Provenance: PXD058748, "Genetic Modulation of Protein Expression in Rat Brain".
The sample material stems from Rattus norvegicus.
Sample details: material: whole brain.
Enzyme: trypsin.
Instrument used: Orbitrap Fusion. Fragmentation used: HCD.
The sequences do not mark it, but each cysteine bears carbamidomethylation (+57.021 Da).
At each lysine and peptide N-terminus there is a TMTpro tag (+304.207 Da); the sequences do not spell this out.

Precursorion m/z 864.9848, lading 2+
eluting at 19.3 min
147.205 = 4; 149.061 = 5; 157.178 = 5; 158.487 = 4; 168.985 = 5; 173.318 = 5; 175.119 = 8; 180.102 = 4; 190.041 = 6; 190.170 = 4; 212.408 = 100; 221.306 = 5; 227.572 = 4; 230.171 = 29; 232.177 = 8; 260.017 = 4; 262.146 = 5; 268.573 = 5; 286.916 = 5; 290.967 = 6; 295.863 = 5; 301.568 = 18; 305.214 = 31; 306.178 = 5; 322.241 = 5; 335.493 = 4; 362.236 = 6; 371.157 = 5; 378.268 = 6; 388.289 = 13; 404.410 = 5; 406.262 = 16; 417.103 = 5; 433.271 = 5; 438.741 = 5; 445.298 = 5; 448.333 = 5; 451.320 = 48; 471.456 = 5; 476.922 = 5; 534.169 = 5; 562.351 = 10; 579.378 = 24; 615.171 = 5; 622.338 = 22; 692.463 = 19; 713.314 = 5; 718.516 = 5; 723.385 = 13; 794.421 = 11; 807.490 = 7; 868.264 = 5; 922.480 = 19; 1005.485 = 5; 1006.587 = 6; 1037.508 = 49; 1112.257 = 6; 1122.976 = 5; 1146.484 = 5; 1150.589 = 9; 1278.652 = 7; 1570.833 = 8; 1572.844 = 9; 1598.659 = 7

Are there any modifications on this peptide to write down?
No, none to report.

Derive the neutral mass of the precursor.
Using (m/z − 1.00728) × 2, the mass is 1727.955 Da.

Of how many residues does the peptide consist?
Its length is 10 residues.

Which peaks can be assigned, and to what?
305.214: tag ion
378.268: a1
406.262: b1
451.320: y1
562.351: y2-NH3
579.378: y2
622.338: b3
692.463: y3
723.385: b4
794.421: b5
807.490: y4
922.480: b6
1006.587: y6
1037.508: b7
1150.589: b8
1278.652: b9

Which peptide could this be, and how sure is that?
TSETAQDIQK
Probability: 99%